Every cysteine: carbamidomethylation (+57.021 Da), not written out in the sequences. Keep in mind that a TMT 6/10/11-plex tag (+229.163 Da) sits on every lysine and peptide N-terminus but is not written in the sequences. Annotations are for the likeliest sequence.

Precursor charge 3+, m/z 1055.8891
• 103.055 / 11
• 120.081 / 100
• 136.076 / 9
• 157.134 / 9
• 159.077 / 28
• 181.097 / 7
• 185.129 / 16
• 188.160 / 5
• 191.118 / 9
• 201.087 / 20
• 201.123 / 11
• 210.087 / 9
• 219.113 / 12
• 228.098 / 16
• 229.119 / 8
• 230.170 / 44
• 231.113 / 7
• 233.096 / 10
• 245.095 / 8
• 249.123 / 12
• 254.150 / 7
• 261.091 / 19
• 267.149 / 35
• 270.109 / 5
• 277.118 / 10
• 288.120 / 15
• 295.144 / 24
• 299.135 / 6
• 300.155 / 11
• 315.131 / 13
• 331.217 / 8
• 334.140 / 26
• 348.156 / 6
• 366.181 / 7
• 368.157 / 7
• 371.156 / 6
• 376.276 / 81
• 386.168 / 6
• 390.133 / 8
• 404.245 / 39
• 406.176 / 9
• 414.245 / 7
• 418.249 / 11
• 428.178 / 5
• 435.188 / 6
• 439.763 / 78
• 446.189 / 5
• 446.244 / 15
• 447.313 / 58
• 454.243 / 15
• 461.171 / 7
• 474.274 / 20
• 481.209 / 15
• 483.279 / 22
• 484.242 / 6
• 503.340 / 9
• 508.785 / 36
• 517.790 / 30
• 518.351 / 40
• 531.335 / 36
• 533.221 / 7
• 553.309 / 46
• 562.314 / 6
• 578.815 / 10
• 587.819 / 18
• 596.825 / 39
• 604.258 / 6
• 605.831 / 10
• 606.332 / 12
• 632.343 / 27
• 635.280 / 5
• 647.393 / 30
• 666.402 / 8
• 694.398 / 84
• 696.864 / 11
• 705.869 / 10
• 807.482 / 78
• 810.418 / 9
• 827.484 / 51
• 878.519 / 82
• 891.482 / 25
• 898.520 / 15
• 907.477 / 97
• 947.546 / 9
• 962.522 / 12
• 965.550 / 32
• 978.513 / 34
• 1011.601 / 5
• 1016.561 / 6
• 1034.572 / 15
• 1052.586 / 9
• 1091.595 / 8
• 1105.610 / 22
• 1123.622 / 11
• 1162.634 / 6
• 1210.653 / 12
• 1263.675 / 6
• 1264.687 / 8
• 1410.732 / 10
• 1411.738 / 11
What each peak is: immonium F = 120.081, immonium Y = 136.076, internal LA-CO = 157.134, internal AS = 159.077, internal LA = 185.129, internal FA-CO = 191.118, internal AE = 201.087, internal SL = 201.123, internal FA = 219.113, internal DI = 229.119, intact tag = 230.170, internal PM(+31.99)-CO = 233.096, internal EF-CO = 249.123, internal PM(+31.99) = 261.091, internal FF-CO = 267.149, internal SAE-H2O = 270.109, internal EF = 277.118, internal SAE = 288.120, internal FF = 295.144, internal ADI = 300.155, b1 = 331.217, internal FAD = 334.140, internal AEF = 348.156, internal FFA = 366.181, y1 = 376.276, internal PM(+31.99)E = 390.133, b2 = 418.249, internal SAEF = 435.188, y2 = 447.313, y6^2 = 454.243, internal APM(+31.99)E = 461.171, internal FFAD = 481.209, a3 = 503.340, y3 = 518.351, b3 = 531.335, y4 = 647.393, a4 = 666.402, b4 = 694.398, b5 = 807.482, y5 = 810.418, b6 = 878.519, y6 = 907.477, b7-H2O = 947.546, b7 = 965.550, y7 = 978.513, b8-H2O = 1034.572, b8 = 1052.586, y8 = 1091.595, b9-H2O = 1105.610, b9 = 1123.622, y9 = 1162.634, b10 = 1210.653, b11-H2O = 1263.675, b11-H2O iso1 = 1264.687, b12 = 1410.732, b12 iso1 = 1411.738
Top hit: TSLYLASSASAEFFADIALAPM(+31.99)EAAK [0.90]
Formula: C137[13C]8H227N29[15N]2O45S; Matched intensity: 65%; Bond coverage: 20 of 25; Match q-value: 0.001; Source protein: Solute carrier family 25 member 3 (Slc25a3, Q8VEM8); Protein positions: 157-182; Protein's organism: Mus musculus; Observed mass: 3164.645 Da

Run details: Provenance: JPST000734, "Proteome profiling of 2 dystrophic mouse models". This one is from Mus musculus. Sample details: strain: C57BL/6 background; material: tibialis anterior muscle; health: mixed: healthy and Duchenne muscular dystrophy models; multiplexed genotypes: wild type, mdx, mdx52 (3 mice each); fraction: IEF fraction 28. Protease: trypsin. Precursors were fragmented using HCD; instrument: Q Exactive.